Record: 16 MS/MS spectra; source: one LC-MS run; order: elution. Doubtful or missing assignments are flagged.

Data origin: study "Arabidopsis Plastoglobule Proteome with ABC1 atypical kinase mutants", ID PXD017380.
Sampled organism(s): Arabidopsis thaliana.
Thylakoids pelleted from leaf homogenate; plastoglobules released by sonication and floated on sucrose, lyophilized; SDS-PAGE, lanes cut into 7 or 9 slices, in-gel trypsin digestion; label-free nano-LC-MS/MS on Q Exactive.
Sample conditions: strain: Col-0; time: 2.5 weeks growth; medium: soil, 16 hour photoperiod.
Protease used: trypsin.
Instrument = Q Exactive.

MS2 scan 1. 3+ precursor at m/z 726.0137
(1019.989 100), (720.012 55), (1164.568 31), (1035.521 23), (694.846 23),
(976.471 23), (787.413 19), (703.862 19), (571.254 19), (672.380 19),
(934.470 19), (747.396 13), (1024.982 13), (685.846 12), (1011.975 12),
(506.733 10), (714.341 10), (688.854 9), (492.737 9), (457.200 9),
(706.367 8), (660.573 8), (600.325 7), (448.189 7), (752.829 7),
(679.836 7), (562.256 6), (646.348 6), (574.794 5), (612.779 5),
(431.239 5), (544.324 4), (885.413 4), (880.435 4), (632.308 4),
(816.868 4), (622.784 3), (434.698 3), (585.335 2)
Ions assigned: y3 +QQR 431.239, y4 +L 544.324, y5 +Q 672.380, y6 +D 787.413, y7 +F 934.470, y8 +T 1035.521, y9 +E 1164.568, y10++ +V 632.308, y17++ 976.471, y18++ +S 1019.989, b9++ 457.200, b10++ +V 506.733, b11++ +E 571.254, b14++ +TFD 752.829, b15++ +Q 816.868, b9-H2O++ 448.189, b11-H2O++ 562.256, b12-H2O++ 612.779, precursor-H2O+++ 720.012
Candidate peptides:
1) HSGRPGGM[Dioxidation]TVETFDQLQQR (85%)
Mods: dioxidation on M8; Molecular formula: C89H142N30O32S; Monoisotopic mass: 2175.0127 Da; Mass error: +3.0 ppm; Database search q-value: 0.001

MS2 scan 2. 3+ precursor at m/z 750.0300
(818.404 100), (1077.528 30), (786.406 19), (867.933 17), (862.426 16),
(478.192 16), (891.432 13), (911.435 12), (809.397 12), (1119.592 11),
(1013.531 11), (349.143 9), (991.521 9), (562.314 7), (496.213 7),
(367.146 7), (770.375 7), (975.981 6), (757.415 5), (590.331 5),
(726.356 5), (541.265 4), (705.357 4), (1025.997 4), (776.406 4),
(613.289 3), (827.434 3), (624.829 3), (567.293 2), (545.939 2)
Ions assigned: y5 590.331, y6 +D 705.357, y7 +A 776.406, y8 +D 891.432, y10 +SV 1077.528, y14++ 726.356, y16++ +PS 818.404, y17++ +V 867.933, y19++ +SE 975.981, b6 613.289, y8-CH4SO 827.434, y10-CH4SO 1013.531, y16-CH4SO++ 786.406, y16-H2O++ 809.397, b5-H2O 496.213
Candidate peptides:
1) EPASEVPSSSSISVDADKM[Oxidation]APK (80%)
2) EPASEVPSSSSISVDADKMAP[Oxidation]K (10%)

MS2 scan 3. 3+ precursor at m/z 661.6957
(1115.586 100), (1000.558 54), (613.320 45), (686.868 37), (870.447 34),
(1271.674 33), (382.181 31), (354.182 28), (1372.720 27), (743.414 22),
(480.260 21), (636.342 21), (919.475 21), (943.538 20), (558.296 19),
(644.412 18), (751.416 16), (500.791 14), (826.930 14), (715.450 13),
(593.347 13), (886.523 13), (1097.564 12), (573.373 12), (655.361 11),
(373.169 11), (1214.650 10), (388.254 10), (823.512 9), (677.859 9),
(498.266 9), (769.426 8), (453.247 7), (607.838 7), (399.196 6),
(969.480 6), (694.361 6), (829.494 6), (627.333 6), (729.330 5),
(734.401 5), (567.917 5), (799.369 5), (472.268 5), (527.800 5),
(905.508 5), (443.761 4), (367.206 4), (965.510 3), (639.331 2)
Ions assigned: y4 388.254, y5 +K[Carbamidomethyl] 573.373, y6 +A 644.412, y7 +A 715.450, y8 +N 829.494, y9 +G 886.523, y9++ 443.761, y10 +G 943.538, y10++ 472.268, y11 +G 1000.558, y11++ 500.791, y12 +D 1115.586, y12++ 558.296, y13 +V 1214.650, y13++ 607.838, y14 +G 1271.674, y14++ 636.342, y15 +T 1372.720, y15++ 686.868, y16++ +I 743.414, b5 399.196, b6 +V 498.266, b9 +ITG 769.426, b13 1097.564, y14-H2O++ 627.333, y15-H2O++ 677.859, y16-H2O++ 734.401, b6-H2O 480.260, b7-H2O 593.347, b9-H2O 751.416, b11-H2O 965.510
Candidate peptides:
1) QGGGVVITGVDGGGNAAK[Carbamidomethyl]AGLK (85%)
Mods: carbamidomethylation on K18; Molecular formula: C83H143N27O29; Monoisotopic mass: 1982.0545 Da; Mass error: +5.4 ppm; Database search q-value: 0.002

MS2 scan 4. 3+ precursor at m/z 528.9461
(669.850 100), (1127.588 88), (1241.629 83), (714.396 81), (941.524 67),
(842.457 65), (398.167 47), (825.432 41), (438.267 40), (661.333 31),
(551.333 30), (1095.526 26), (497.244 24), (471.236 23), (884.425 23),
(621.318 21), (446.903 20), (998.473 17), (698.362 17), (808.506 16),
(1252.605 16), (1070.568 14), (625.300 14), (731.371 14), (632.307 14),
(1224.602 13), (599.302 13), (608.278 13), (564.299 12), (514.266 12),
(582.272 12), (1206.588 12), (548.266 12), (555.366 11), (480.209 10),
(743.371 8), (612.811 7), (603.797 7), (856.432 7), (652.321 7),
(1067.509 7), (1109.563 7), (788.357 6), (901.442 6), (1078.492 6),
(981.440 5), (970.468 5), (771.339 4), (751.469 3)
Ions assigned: y4 551.333, y5 +Y 714.396, y6 +Q 842.457, y7 +V 941.524, y8 +E 1070.568, y9 +G 1127.588, y9++ 564.299, y10 +N 1241.629, y10++ 621.318, y11++ +P 669.850, y11+++ 446.903, b7 743.371, y6-NH3 825.432, y10-NH3 1224.602, y10-NH3++ 612.811, y11-NH3++ 661.333, internal PNGE 398.167, internal YLH[Carbamidomethyl] 471.236, internal PNGEVQ 625.300
Candidate peptides:
1) VFPNGEVQYLH[Carbamidomethyl]PK (65%)
2) VFPNGEVQYLHPK[Carbamidomethyl] (5%)

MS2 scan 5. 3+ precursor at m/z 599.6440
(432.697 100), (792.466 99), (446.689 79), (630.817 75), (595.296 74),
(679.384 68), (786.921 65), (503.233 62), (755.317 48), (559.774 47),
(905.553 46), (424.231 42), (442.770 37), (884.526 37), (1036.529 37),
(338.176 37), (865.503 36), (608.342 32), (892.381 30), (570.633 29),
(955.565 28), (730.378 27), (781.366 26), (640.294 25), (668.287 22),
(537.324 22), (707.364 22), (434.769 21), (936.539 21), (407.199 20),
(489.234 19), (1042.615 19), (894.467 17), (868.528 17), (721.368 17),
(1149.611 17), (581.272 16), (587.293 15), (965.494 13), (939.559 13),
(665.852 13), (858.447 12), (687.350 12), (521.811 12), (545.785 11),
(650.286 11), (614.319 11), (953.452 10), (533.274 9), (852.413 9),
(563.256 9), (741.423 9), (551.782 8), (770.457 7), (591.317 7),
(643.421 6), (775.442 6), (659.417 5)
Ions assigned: y5 608.342, y6 +A 679.384, y7 +L 792.466, y8 +L 905.553, y9 +H 1042.615, y9++ 521.811, y11++ +NC[Propionamide] 665.852, y12++ +E 730.378, y13++ +L 786.921, y14+++ +H 570.633, b3 +SHL 338.176, b5 +EN 581.272, b6 +C[Propionamide] 755.317, b7 +H 892.381, b7++ 446.689, b8++ +L 503.233, b9++ +L 559.774, b10++ +A 595.296, b11++ +A 630.817, b12++ +I 687.350, y3-NH3 407.199, y5-NH3 591.317, y7-NH3 775.442, y12-H2O++ 721.368, b5-H2O 563.256
Candidate peptides:
1) SHLENC[Propionamide]HLLAAINYK (90%)
Mods: propionamide on C6; Molecular formula: C79H125N23O23S; Monoisotopic mass: 1795.9039 Da; Mass error: +3.5 ppm; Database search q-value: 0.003

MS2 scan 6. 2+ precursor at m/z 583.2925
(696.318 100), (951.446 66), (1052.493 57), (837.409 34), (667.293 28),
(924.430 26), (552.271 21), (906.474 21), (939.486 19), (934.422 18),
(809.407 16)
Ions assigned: y4 552.271, y5 +D 667.293, y7 +GL 837.409, y8 +N 951.446, y9 +T 1052.493, y8-NH3 934.422
Candidate peptides:
1) ITNGLDFE[Methyl]DK (50%)
2) ITNGLDFED[Methyl]K (35%)

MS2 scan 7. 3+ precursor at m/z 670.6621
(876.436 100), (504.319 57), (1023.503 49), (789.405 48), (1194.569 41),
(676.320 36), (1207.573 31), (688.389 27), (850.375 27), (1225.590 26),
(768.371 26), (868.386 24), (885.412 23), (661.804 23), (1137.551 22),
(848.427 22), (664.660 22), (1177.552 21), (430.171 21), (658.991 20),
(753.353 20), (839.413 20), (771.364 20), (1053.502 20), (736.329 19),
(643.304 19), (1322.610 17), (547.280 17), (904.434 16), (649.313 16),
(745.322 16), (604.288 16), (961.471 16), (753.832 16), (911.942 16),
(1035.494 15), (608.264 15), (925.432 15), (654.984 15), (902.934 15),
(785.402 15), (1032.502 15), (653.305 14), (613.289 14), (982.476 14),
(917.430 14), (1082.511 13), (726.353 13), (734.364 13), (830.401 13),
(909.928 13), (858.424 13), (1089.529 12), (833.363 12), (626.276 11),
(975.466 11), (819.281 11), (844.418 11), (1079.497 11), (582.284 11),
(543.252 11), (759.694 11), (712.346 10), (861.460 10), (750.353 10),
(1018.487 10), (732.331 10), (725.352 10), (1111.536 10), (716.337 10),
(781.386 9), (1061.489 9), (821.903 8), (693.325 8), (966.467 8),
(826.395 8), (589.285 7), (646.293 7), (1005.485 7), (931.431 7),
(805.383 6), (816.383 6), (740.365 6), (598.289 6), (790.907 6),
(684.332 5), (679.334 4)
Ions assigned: y4 504.319, y5 +D[Cation:Al] 643.304, y6 +Q 771.364, y7 +N 885.412, y11 1225.590, y11++ 613.289, y13++ +KN 734.364, y14++ +I 790.907, y15++ +D 848.427, b3 +WQD 430.171, b4 +I 543.252, b6 +KN 785.402, b12++ 684.332, b13++ +D[Cation:Al] 753.832, y5-NH3 626.276, y6-H2O 753.353, y7-NH3 868.386, y8-H2O 966.467, y9-H2O 1053.502, y11-H2O 1207.573, y11-H2O++ 604.288, y12-NH3 1322.610, y12-NH3++ 661.804, y13-H2O++ 725.352, y15-H2O++ 839.413, b6-NH3 768.371, b13-NH3++ 745.322, b15-NH3++ 850.375, precursor-H2O+++ 664.660, precursor++ 1005.485
Candidate peptides:
1) WQDIKNPGSVNQDPIFK, carrying an aluminium ion in place of three protons (+23.958 Da) at an undetermined site (90%)

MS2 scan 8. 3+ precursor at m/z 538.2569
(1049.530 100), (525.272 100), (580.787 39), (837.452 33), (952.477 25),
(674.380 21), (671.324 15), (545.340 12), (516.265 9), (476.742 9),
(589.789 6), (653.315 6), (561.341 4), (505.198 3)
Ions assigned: none made
Candidate peptides: unidentified

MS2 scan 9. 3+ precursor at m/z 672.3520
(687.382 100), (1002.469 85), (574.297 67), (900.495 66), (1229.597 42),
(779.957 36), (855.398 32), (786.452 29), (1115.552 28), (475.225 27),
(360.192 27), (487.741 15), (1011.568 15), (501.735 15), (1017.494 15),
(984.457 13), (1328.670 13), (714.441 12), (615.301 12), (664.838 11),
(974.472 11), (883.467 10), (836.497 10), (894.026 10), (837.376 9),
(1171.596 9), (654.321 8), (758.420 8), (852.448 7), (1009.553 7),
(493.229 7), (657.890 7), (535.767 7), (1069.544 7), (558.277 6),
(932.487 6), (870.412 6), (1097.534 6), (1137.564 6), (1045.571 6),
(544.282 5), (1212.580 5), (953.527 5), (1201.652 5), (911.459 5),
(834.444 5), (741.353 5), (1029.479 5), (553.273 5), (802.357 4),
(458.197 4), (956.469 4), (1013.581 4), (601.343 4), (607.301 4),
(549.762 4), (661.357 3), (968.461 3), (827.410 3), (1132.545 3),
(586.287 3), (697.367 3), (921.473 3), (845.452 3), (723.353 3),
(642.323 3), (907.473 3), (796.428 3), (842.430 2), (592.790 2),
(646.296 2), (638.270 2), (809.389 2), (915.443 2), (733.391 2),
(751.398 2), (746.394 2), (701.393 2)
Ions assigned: y4 475.225, y5 +V 574.297, y6 +L 687.382, y7 +V 786.452, y8 +N 900.495, y9 +L 1013.581, b5 553.273, b6 +T 654.321, b7 +S 741.353, b8 +N 855.398, b9 +F 1002.469, b9++ 501.735, b10 +L 1115.552, b10++ 558.277, b11 +N 1229.597, b11++ 615.301, b12 +V 1328.670, b12++ 664.838, y4-NH3 458.197, y8-NH3 883.467, b7-H2O 723.353, b8-H2O 837.376, b9-H2O 984.457, b9-NH3++ 493.229, b10-H2O 1097.534, b10-NH3++ 549.762, b11-NH3 1212.580, a8 827.410, a9 974.472
Candidate peptides:
1) SLQSHTSNFLNVLVDANR (99%)
Mods: none; Molecular formula: C86H139N27O29; Monoisotopic mass: 2014.0232 Da; Mass error: +5.4 ppm; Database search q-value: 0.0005

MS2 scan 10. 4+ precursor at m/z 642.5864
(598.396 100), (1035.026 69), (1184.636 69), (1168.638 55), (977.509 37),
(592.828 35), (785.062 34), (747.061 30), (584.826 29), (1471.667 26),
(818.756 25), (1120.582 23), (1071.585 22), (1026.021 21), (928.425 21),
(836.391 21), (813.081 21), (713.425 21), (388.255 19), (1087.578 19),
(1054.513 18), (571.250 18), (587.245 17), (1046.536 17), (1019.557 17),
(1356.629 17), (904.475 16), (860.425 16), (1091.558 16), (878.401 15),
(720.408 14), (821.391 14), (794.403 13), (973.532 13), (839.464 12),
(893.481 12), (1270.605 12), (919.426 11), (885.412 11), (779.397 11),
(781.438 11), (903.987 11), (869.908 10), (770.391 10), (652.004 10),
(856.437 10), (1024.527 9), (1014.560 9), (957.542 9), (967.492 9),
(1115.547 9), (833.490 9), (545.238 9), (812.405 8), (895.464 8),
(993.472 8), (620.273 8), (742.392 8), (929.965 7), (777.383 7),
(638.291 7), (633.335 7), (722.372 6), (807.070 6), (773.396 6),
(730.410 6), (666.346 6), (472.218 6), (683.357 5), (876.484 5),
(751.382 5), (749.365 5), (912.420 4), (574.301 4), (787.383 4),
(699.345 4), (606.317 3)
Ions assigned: y4 388.255, y6 +PL 598.396, y7 +D 713.425, y9 +PF 957.542, y10 +G 1014.560, y11 +G 1071.585, y12 +P[Oxidation] 1184.636, y12++ 592.828, y16++ 839.464, y17++ +E 903.987, y18++ +F 977.509, y18+++ 652.004, y19++ +D 1035.026, y20++ +L 1091.558, y21+++ +G 747.061, y22+++ +N 785.062, y23+++ +T 818.756, b14++ 777.383, y17-NH3++ 895.464, y19-H2O++ 1026.021, b10-H2O 1115.547, b17-NH3++ 919.426, internal P[Oxidation]GGPF 472.218, internal P[Oxidation]GGPFD 587.245
Candidate peptides:
1) ITNGLDFEDKLHP[Oxidation]GGPFDPLGLAK (50%)
2) ITNGLDFEDKLH[Oxidation]PGGPFDPLGLAK (10%)

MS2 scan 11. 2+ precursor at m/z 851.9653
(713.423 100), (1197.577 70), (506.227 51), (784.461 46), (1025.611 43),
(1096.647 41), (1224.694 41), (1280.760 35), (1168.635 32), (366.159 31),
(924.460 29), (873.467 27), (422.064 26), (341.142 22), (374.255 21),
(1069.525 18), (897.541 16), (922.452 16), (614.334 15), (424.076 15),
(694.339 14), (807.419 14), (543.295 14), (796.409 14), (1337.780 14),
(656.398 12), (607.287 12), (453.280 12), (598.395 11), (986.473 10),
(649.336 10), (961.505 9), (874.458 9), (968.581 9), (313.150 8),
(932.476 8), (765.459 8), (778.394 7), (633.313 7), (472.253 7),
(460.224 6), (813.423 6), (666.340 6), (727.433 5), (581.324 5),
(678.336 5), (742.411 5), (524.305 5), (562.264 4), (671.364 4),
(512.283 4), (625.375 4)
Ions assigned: y6 713.423, y7 +A 784.461, y8 +I 897.541, y9 +A 968.581, y10 +G 1025.611, y11 +A 1096.647, y13 +GA 1224.694, y14 +L 1337.780, b6 607.287, b7 +A 678.336, b6-CH4SO 543.295, b7-CH4SO 614.334
Candidate peptides:
1) FAM[Oxidation]LGAAGAIAPE[Carbamidomethyl]ILGK (45%)
2) FAM[Oxidation]LGAAGAIAPEILGK[Carbamidomethyl] (25%)

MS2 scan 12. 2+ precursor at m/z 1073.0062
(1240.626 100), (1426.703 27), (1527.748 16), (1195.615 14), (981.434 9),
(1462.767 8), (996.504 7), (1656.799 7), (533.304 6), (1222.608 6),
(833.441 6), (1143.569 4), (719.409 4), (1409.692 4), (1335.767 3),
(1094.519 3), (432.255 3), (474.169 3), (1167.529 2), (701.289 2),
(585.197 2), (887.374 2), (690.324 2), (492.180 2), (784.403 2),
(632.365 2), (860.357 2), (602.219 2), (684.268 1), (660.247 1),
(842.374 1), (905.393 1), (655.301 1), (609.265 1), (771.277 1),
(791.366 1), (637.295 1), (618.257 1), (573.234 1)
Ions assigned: y6 632.365, y8 +NS 833.441, y9 +Y 996.504, y10 +F 1143.569, y11 +P 1240.626, y12 +W 1426.703, y13 +T 1527.748, y14 +E 1656.799, b5 618.257, b7 +TW 905.393, y11-H2O 1222.608, y12-NH3 1409.692, b6-H2O 701.289, b7-H2O 887.374, internal NM[Oxidation]ET 492.180, internal PFYNS 609.265
Candidate peptides:
1) VQNM[Oxidation]ETWPFYNSVTGDIK (90%)
Mods: oxidation on M4; Molecular formula: C96H141N23O31S; Monoisotopic mass: 2143.9885 Da; Mass error: +4.4 ppm; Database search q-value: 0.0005

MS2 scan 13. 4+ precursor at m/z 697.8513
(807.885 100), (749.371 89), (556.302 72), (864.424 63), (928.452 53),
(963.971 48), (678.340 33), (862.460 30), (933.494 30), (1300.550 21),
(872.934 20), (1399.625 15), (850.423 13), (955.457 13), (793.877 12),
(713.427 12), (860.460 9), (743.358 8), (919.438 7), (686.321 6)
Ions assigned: y6 678.340, y7 +A 749.371, y8 +I 862.460, y9 +A 933.494, b11++ 743.358, b12++ +E 807.885, b13++ +I 864.424, b14++ +Q 928.452, b15++ +A 963.971, b15-NH3++ 955.457
Candidate peptides:
1) SKVYDW[Dioxidation]FEERLEIQAIADDITSK (35%)

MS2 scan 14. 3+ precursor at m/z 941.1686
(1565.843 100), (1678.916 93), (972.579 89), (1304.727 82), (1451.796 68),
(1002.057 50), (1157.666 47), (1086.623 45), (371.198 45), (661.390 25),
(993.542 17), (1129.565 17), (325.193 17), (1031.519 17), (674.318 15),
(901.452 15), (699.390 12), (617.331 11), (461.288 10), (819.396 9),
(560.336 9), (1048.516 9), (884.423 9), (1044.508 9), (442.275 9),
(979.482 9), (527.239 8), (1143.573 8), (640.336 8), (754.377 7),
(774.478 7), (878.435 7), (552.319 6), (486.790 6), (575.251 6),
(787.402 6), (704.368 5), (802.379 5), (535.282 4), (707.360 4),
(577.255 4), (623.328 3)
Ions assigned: y4 560.336, y5 +T 661.390, y6 +I 774.478, y8 +PT 972.579, y8++ 486.790, y9 +N 1086.623, y10 +A 1157.666, y11 +F 1304.727, y12 +F 1451.796, y13 +N 1565.843, y14 +L 1678.916, y17++ +PQV 1002.057, b3 +LEQ 371.198, b5 +VF 617.331, b6 +S 704.368, b7 +D 819.396, b9 +PQ 1044.508, b10 +V 1143.573, y17-NH3++ 993.542, internal PQVLN 552.319, internal PQVLNF 699.390
Candidate peptides:
1) LEQVFSDPQVLNFFANPTITVEK[Carbamidomethyl]K (60%)
2) LEQVFSDPQVLNFFANPTITVE[Carbamidomethyl]KK (10%)
3) LEQVFSDPQVLNFFANPTITVEKK[Carbamidomethyl] (5%)

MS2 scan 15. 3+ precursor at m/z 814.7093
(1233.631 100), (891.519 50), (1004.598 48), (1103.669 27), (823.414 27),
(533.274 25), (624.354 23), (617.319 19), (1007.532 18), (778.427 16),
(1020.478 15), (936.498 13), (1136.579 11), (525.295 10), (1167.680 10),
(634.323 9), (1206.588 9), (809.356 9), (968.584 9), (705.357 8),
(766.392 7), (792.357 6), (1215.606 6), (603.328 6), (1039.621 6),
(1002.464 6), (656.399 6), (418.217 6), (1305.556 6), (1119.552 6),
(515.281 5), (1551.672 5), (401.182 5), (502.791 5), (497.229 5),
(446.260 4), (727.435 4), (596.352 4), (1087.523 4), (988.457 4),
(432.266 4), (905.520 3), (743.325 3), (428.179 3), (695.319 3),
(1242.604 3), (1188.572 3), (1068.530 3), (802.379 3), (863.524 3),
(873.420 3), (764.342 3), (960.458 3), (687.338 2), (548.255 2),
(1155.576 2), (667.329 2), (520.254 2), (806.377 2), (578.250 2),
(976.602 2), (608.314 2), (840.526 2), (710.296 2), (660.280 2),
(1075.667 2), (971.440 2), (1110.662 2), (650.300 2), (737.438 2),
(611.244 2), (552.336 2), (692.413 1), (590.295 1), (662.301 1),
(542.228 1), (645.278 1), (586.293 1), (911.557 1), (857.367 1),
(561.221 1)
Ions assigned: y4 533.274, y5 +T 634.323, y6 +A 705.357, y8 +EW 1020.478, y9 +V 1119.552, y10 +S 1206.588, b3 +WVD 401.182, b4 +F 548.255, b5 +F 695.319, b6 +N 809.356, b13 1551.672, y6-H2O 687.338, y7-H2O 873.420, y8-H2O 1002.464, y10-H2O 1188.572, b11-H2O 1305.556, a4 520.254
Candidate peptides:
1) WVDFFNPDSQSVEWATPW[Oxidation]SK (55%)
2) WVDFFNPDSQSVEWATP[Oxidation]WSK (15%)

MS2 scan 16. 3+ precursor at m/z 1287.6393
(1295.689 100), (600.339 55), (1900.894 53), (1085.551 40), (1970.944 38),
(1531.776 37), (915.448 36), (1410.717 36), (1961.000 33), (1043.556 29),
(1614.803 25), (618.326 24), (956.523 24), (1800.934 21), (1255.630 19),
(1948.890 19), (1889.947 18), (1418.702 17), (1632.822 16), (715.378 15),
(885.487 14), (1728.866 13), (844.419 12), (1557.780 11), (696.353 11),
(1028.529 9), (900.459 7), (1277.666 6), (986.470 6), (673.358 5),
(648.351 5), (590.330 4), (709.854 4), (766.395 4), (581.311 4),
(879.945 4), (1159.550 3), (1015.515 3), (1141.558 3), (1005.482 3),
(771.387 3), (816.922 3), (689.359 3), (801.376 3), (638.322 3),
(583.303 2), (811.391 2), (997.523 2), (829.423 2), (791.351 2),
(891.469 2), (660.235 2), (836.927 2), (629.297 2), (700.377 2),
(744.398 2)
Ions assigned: y5 600.339, y7 +ED 844.419, y8 +A 915.448, y9 +L 1028.529, y10 +G 1085.551, y12 +PL 1295.689, y12++ 648.351, y13 +D 1410.717, y14 +F 1557.780, y15 +G 1614.803, y16 +N 1728.866, y18 +GD 1900.894, y19++ +A 986.470, b5 618.326, b6 +P 715.378, b8 +GL 885.487, b9 +A 956.523, b10 +S 1043.556, b12 +PD 1255.630, b13 +Y 1418.702, b13++ 709.854, b14 +L 1531.776, b14++ 766.395, b15 +T 1632.822, b15++ 816.922, b18 +GSL 1889.947, b19 +A 1961.000, y5-NH3 583.303, y12-H2O 1277.666, b16-NH3++ 836.927, b17-H2O++ 879.945, a5 590.330
Candidate peptides:
1) KGEW[Trp->Kynurenin]LPGLASPDYLTGSLAGDNGFDPLGLAEDPENLK (85%)
Mods: oxidation to kynurenine on W4; Molecular formula: C172H262N42O59; Monoisotopic mass: 3859.8792 Da; Mass error: +4.4 ppm; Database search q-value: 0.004